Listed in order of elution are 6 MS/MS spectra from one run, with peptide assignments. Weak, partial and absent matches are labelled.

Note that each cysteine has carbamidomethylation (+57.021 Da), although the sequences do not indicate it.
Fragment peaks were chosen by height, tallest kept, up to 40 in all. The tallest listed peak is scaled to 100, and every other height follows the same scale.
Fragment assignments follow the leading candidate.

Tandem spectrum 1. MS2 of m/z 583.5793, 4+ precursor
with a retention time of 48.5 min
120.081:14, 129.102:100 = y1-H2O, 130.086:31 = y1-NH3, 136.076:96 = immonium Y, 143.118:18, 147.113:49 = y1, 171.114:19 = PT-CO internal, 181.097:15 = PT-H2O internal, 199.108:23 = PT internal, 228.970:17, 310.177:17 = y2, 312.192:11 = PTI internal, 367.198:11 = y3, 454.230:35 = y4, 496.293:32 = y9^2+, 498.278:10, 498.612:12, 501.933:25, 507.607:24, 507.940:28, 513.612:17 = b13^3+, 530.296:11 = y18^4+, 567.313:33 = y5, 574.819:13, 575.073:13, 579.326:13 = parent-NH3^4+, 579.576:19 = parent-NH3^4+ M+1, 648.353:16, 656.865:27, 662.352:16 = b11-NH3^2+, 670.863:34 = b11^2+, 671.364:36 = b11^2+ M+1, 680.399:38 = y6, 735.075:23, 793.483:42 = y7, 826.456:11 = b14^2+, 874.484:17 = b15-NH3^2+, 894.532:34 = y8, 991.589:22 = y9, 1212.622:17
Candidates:
#1 K(me)AEDLLYKEVHPTIIISGYK, probability 0.40
#2 KAEDLLYK(me)EVHPTIIISGYK, probability 0.20
#3 KAED(me)LLYKEVHPTIIISGYK, probability 0.10
#4 KAEDLLYKE(me)VHPTIIISGYK, probability 0.05
Observed mass: 2330.288 Da

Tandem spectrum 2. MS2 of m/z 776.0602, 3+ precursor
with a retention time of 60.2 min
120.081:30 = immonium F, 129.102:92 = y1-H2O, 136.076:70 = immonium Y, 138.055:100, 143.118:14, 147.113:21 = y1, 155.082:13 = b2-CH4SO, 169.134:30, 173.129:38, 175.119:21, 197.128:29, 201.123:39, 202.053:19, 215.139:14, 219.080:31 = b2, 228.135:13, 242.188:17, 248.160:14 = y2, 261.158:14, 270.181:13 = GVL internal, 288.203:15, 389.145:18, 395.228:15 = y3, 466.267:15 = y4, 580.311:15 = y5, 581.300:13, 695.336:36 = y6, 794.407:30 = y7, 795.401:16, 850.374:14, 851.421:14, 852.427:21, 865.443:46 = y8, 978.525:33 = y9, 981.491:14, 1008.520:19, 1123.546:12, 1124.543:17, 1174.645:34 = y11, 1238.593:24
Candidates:
#1 AM(ox)EEDGVLKYPVIAVN(deam)NAFTK, probability 0.75
#2 AM(ox)EEDGVLKYPVIAVNN(deam)AFTK, probability 0.25
Observed mass: 2325.159 Da

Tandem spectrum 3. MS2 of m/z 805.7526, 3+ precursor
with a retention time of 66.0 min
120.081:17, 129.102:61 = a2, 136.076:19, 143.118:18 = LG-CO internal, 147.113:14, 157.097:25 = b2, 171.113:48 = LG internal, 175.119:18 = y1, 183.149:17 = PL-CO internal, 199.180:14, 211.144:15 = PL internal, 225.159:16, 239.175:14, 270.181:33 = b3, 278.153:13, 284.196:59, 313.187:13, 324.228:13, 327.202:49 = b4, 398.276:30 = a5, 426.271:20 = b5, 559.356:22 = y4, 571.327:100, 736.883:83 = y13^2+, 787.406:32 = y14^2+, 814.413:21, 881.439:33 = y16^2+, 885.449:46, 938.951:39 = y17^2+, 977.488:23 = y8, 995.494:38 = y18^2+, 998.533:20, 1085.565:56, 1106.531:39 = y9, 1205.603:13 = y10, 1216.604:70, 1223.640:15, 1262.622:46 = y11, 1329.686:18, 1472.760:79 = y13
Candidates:
#1 GVLGVIDGMTPLGVESESDIK(me)ER, probability 0.65
#2 GVLGVIDGMTPLGVESESDIKE(me)R, probability 0.20
Observed mass: 2414.236 Da

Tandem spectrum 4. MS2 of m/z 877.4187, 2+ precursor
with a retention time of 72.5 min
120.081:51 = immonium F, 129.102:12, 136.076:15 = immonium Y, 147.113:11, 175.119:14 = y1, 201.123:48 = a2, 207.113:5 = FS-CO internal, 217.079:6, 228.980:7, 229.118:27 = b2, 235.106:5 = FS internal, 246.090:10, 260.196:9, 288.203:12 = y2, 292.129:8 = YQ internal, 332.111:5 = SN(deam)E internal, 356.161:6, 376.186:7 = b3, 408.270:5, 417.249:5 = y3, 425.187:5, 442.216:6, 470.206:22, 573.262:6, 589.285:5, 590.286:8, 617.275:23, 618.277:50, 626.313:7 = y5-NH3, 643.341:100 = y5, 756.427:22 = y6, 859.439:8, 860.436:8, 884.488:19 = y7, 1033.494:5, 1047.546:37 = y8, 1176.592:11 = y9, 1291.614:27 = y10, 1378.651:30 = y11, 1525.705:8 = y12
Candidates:
#1 DIFSN(deam)EYQIPEELR, probability 0.99
Modified residues: deamidation on N5
Theoretical neutral mass: 1752.8206 Da
Error: +1.3 ppm
Explained intensity: 68%
Observed mass: 1752.823 Da

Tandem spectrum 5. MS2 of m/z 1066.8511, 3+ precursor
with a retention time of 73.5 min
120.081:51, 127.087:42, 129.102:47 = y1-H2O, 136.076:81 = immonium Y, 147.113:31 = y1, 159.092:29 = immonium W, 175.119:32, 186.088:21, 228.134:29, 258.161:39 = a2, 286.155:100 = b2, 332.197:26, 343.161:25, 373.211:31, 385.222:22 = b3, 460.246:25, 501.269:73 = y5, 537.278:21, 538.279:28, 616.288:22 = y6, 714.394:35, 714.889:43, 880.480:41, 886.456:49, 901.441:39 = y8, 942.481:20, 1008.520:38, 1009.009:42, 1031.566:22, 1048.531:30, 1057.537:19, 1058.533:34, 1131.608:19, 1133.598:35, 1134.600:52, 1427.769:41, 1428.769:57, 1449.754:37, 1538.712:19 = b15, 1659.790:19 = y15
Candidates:
#1 VWVMGGTIN(deam)GHGNITPAAEYNIWVDPDAAK isolated at M+1, probability 0.50
#2 VWVMGGTINGHGN(deam)ITPAAEYNIWVDPDAAK isolated at M+1, probability 0.05
Observed mass: 3197.531 Da (M+1 peak)

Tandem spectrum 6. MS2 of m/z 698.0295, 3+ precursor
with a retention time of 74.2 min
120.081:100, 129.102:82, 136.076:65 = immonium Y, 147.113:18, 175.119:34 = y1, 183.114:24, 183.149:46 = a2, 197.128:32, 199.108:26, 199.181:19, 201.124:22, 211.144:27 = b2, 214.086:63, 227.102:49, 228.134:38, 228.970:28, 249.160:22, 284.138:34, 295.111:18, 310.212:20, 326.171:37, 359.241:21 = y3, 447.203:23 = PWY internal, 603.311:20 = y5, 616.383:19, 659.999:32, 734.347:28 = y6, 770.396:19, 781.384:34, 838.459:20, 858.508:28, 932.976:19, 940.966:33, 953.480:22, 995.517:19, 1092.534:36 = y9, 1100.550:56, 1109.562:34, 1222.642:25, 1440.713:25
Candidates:
#1 LPPWYLEVTEKMEDLAR isolated at M+2, probability 0.90
Modified residues: none
Theoretical neutral mass: 2089.0554 Da
Explained intensity: 23%
Observed mass: 2091.067 Da (M+2 peak)

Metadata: Sample details: organism: Metallosphaera javensis and Candidatus Micrarchaeota ARM-1; material: whole cells; treatment: co-culture with symbiont ARM-1. For digestion, trypsin was used. Fragmentation was carried out by HCD, with Orbitrap Exploris 480 as the instrument.